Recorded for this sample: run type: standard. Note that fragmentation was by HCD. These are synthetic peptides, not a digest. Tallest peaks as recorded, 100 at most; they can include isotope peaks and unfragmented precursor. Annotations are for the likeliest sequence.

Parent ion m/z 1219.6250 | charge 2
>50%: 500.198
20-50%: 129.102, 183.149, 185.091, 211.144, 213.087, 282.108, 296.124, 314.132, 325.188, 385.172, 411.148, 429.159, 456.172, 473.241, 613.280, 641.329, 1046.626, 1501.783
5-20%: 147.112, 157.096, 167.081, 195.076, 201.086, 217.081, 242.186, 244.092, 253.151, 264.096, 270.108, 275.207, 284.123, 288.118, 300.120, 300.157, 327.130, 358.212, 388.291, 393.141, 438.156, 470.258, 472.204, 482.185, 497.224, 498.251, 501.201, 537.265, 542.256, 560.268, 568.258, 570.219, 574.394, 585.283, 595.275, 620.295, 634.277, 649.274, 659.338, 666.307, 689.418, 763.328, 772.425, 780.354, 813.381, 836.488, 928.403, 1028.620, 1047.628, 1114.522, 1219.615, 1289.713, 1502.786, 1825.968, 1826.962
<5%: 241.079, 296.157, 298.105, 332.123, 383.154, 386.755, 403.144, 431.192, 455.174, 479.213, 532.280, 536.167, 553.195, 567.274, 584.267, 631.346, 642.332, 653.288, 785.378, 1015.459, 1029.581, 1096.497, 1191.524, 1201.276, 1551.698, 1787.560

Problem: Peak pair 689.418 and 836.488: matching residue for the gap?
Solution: Difference 147.070, in line with phenylalanine (F) (residue mass 147.068).

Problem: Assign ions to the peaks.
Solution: 129.102 is y(1)-18 | 147.112 is y(1) | 183.149 is int LP-28 | 185.091 is a(2) | 195.076 is b(2)-18 | 201.086 is int EA | 211.144 is int LP | 213.087 is b(2) | 217.081 is int SE | 242.186 is int IK | 244.092 is int NE | 270.108 is int SEA-18 | 275.207 is y(2) | 282.108 is b(3)-18 | 288.118 is int SEA | 296.124 is int PSE-18 | 300.120 is b(3) | 314.132 is int PSE | 325.188 is int PLN | 327.130 is int NPD | 358.212 is int PLF | 385.172 is int PSEA | 388.291 is y(3) | 411.148 is b(4)-18 | 429.159 is b(4) | 456.172 is int PDNE | 472.204 is a(5) | 473.241 is int PLFD | 482.185 is b(5)-18 | 498.251 is int PSEAL | 500.198 is b(5) | 501.201 is b(5) 13C | 537.265 is int PLNPD | 560.268 is int PLFDS | 574.394 is y(5) | 585.283 is a(6) | 595.275 is b(6)-18 | 613.280 is b(6) | 659.338 is int PLFDSV | 666.307 is int PDNEPL | 689.418 is y(6) | 836.488 is y(7) | 1028.620 is y(9)-18 | 1046.626 is y(9) | 1047.628 is y(9) 13C | 1289.713 is y(11) | 1501.783 is y(13) | 1502.786 is y(13) 13C | 1825.968 is y(16) | 1826.962 is y(16) 13C

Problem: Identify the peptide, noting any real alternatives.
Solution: DPSEALPLNPDNEPLFDSVIKK
Confidence: 0.99

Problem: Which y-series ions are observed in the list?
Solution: y1, y2, y3, y5, y6, y7, y9, y11, y13 and y16.

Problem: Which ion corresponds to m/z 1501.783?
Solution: Identity of m/z 1501.783: y(13) - the last 13 residues (PDNEPLFDSVIKK), charge 1+.

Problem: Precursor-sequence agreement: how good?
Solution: Against the calculated m/z of 1219.6261, the error is -0.9 ppm.